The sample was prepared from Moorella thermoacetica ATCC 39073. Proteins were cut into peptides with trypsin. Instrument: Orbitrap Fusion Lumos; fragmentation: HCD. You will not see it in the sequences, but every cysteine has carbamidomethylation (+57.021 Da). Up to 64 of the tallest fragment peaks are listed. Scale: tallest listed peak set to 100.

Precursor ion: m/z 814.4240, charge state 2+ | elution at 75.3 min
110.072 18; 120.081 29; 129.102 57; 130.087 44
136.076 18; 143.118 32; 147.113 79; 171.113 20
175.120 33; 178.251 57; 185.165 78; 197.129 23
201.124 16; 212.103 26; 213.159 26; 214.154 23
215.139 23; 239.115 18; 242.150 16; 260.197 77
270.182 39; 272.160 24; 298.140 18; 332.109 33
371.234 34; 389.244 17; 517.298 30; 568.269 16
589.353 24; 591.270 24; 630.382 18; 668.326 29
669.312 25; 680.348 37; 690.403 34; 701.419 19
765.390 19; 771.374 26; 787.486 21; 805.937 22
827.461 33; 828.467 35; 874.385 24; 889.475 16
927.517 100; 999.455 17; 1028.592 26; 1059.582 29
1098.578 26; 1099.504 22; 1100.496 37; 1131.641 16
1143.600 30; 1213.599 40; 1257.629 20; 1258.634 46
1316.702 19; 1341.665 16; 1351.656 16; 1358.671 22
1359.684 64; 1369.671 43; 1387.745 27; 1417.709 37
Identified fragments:
mz,ion
147.113,y1
260.197,y2
129.102,a2
130.087,y1-NH3
270.182,b3
828.467,y7 M+1
371.234,b4
690.403,y6
827.461,y7
332.109,internal TDD
589.353,y5
272.160,internal GIT
1358.671,y12
1257.629,y11
110.072,imm(H)
389.244,y3
1341.665,y12-NH3
Match: VGITDDVTHTSLEIK
Confidence in the match: high
Modified residues: none
Formula: C70H118N18O26
Bonds covered: 8 of 14
Peptide ends: one end was not made by the enzyme
Order not fixed by the main ion series: V1-I3, D5-T8, S11-L12